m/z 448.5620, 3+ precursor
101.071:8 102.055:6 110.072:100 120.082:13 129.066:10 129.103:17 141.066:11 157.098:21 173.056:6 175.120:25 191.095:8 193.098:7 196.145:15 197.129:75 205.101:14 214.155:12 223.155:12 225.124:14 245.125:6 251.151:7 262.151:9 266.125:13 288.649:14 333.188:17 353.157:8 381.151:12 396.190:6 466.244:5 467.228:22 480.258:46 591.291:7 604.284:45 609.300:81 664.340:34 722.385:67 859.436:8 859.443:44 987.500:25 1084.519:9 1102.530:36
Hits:
  QLDGAHIEFASR (0.99)
Monoisotopic mass: 1342.6630 Da
Error: +0.9 ppm
Intensity explained: 74%
Cleavages seen: 9 of 11
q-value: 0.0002
Protein match: Phospho-2-dehydro-3-deoxyheptonate aldolase (aroH2, A0ABY3Z8L0)
Taxon: Streptomyces rimosus
Assignments:
110.072 imm(H)
609.300 y5
722.385 y6
480.258 y4
604.284 b6-H2O
859.443 y7
1102.530 y10
987.500 y9
175.120 y1
467.228 b5-H2O
333.188 y3
225.124 b2-NH3
120.082 imm(F)
266.125 int GAH
223.155 int HI-CO
381.151 int DGAH
214.155 a2
129.066 int GA
262.151 y2
1084.519 y10-H2O
101.071 a1
251.151 int HI
591.291 y5-H2O
173.056 int DG
245.125 y2-NH3
396.190 b4-H2O
102.055 imm(E)

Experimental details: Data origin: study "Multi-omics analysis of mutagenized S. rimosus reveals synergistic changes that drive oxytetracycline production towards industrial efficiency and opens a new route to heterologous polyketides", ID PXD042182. Sampled organism(s): Streptomyces rimosus subsp. rimosus. Sample details: material: cells. Proteins were subjected to digestion with trypsin. The measurements were made on Q Exactive HF. Fragment peaks have been charge-reduced to 1+ wherever their charge could be determined.